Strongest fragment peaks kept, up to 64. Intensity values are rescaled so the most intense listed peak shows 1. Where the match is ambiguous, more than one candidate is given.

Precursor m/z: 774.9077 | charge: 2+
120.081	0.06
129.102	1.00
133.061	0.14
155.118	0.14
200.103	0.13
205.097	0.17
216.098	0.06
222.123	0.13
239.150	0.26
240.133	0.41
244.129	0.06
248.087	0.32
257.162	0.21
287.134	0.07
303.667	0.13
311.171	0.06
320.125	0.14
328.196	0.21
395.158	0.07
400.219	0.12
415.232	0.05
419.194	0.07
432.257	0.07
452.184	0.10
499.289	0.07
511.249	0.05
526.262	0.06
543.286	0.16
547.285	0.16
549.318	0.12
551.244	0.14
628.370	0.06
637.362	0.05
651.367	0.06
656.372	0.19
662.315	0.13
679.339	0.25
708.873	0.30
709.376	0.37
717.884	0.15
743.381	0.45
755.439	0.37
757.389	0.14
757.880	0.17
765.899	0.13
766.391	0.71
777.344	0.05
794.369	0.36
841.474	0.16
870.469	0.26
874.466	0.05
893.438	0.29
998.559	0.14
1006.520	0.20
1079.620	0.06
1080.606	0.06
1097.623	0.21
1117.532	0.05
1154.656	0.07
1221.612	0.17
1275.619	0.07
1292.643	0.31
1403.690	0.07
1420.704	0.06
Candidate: KQASQLVDKVGFDN
ID confidence: near certain, 99%
Competing matches: n/a
Modified residues: none; Elemental formula: C67H109N19O23; Error: +4.2 ppm; Explained intensity: 74%; Observed mass: 1547.801 Da
What each peak is: 120.081 immonium F, 133.061 y1, 200.103 internal QA, 205.097 internal GF, 216.098 internal SQ, 239.150 b2-H2O, 240.133 b2-NH3, 244.129 internal DK, 248.087 y2, 257.162 b2, 287.134 internal QAS, 311.171 b3-NH3, 320.125 internal GFD, 328.196 b3, 395.158 y3, 400.219 internal ASQL, 415.232 b4, 419.194 internal VGFD, 432.257 internal KVGF, 452.184 y4, 526.262 b5-NH3, 543.286 b5, 549.318 b10²⁺, 551.244 y5, 651.367 b12²⁺, 656.372 b6, 662.315 y6-NH3, 679.339 y6, 708.873 b13²⁺, 709.376 b13²⁺ iso1, 755.439 b7, 765.899 prec-H2O²⁺, 766.391 prec-NH3²⁺, 777.344 y7-NH3, 794.369 y7, 870.469 b8, 893.438 y8, 998.559 b9, 1006.520 y9, 1079.620 b10-H2O, 1080.606 b10-NH3, 1097.623 b10, 1117.532 y10-NH3, 1154.656 b11, 1221.612 y11, 1275.619 y12-NH3, 1292.643 y12, 1403.690 y13-NH3, 1420.704 y13

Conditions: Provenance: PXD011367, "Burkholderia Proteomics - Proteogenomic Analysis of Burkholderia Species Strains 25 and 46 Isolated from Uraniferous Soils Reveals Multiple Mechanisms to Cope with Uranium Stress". Sample: Burkholderia sp. H5.7(2011). Recorded for this sample: strain: SRS-46; genome: SAMN08567954; material: cells; treatment: uranyl nitrate; dose: 1000 µM uranium; time: 1 day; medium: 4 M medium with 0.04% yeast extract. Protease for the digest: trypsin. The instrument used was Q Exactive.